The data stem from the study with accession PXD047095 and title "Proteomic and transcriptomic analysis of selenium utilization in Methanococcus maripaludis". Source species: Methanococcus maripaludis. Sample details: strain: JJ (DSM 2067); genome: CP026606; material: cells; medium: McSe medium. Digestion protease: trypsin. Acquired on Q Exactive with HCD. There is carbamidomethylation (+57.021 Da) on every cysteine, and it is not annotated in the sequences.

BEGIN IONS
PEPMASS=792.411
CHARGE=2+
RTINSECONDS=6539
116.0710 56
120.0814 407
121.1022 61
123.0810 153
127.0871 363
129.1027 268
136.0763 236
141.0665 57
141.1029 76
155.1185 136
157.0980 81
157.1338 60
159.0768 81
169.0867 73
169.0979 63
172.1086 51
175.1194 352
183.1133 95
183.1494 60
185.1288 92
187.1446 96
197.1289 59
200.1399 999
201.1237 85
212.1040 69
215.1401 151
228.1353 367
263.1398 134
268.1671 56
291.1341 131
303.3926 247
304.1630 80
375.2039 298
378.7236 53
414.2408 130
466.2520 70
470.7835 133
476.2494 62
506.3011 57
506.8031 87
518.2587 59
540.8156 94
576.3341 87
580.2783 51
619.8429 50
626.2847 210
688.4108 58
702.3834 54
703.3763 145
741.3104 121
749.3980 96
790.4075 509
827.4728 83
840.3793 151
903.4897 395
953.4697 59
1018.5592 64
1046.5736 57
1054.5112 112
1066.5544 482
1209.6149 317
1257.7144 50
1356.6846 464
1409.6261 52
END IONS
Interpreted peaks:
120.0814,immonium F
136.0763,immonium Y
157.1338,internal LA-CO
175.1194,y1
183.1133,internal LS-H2O
185.1288,internal LA
200.1399,a2
201.1237,internal LS
228.1353,b2
263.1398,internal FE[Methyl]-CO
291.1341,internal FE[Methyl]
304.1630,y2
375.2039,b3
476.2494,y4
518.2587,b4
703.3763,y6
790.4075,y7
903.4897,y8
1066.5544,y9
1209.6149,y10
1356.6846,y11
Assignment: NIFE[Methyl]YLSNLATER
Match probability: 0.90
Molecular formula: C71H110N18O23
Matched intensity: 58%
Backbone bonds with an ion: 9 of 12
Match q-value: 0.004
Observed mass: 1582.807 Da
Stretches of unproven order: N1-I2, N8-L9, A10-T11